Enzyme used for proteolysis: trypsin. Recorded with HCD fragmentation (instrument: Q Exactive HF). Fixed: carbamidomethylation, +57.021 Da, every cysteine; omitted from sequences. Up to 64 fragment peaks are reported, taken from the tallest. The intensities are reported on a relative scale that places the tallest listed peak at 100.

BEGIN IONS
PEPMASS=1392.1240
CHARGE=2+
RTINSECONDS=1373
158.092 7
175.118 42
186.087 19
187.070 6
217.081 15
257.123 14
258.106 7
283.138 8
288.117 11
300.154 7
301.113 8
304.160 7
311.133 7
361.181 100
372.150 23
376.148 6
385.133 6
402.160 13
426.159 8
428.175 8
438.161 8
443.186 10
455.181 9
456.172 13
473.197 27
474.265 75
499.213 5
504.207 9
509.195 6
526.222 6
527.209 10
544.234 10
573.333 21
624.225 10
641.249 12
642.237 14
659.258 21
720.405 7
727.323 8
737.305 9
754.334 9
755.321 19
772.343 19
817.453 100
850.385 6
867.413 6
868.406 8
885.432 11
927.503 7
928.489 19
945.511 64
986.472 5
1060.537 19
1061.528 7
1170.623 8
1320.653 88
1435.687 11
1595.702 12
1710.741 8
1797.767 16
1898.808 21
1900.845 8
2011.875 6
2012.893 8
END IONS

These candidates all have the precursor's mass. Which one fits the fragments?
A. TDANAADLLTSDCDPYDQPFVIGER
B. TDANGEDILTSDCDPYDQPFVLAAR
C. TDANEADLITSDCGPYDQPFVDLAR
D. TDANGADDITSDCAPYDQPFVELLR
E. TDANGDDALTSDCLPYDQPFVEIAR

Answer: A, TDANAADLLTSDCDPYDQPFVIGER. Ion matches (b and y): 24 for A, 4 for B, 11 for C, 4 for D and 4 for E.

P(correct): 99%
Ion assignments: 361.18 = y3, 817.45 = y7, 1320.65 = y11, 474.27 = y4, 945.51 = y8, 175.12 = y1, 473.20 = b5, 372.15 = internal DANA, 573.33 = y5, 1898.81 = y16, 659.26 = b7, 755.32 = b8-NH3, 772.34 = b8, 186.09 = internal AN, 928.49 = y8-NH3, 1060.54 = y9, 1797.77 = y15, 217.08 = b2, 642.24 = b7-NH3, 257.12 = internal ANA, 402.16 = b4, 456.17 = b5-NH3, 641.25 = b7-H2O, 1595.70 = y13, 885.43 = b9, 288.12 = b3, 1435.69 = y12, 527.21 = b6-NH3, 544.23 = b6, 754.33 = b8-H2O, 504.21 = internal PYDQ, 301.11 = internal DAN, 1710.74 = y14, 868.41 = b9-NH3, 304.16 = y2, 158.09 = y1-NH3, 927.50 = y8-H2O, 258.11 = internal AAD, 720.41 = y6, 300.15 = internal ADL, 385.13 = b4-NH3, 187.07 = internal DA, 376.15 = internal DPY, 867.41 = b9-H2O, 526.22 = b6-H2O, 986.47 = b10